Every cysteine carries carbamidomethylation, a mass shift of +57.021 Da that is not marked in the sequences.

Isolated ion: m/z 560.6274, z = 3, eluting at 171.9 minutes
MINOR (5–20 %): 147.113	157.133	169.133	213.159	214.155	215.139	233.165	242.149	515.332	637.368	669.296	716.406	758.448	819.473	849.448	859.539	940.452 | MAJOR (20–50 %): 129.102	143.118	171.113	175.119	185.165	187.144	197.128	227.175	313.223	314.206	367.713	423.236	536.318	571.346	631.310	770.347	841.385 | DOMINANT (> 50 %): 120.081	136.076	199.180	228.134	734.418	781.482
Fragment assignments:
m/z 120.081: Imm-F
m/z 175.119: y1
m/z 199.180: a2
m/z 227.175: b2
m/z 367.713: y6++
m/z 423.236: y3
m/z 536.318: y4
m/z 631.310: b6
m/z 637.368: y5
m/z 716.406: y6-H2O
m/z 734.418: y6
m/z 849.448: y7
Top hit: LLADAM[Oxidation]LSDPTLFTR
Match probability: 0.99
Modifications: oxidation on M6; Monoisotopic mass: 1678.8600 Da; Mass error: +0.2 ppm; Matched intensity: 33%; Bonds covered: 8 of 14; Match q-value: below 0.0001; Stretches of unproven order: A3-M6, L7-S8, F13-T14

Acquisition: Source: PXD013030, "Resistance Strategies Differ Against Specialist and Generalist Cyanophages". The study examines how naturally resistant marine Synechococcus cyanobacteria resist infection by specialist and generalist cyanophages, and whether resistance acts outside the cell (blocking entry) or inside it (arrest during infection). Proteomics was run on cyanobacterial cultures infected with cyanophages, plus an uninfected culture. Proteolysis: trypsin. The spectra come from Q Exactive, and fragmentation was by HCD.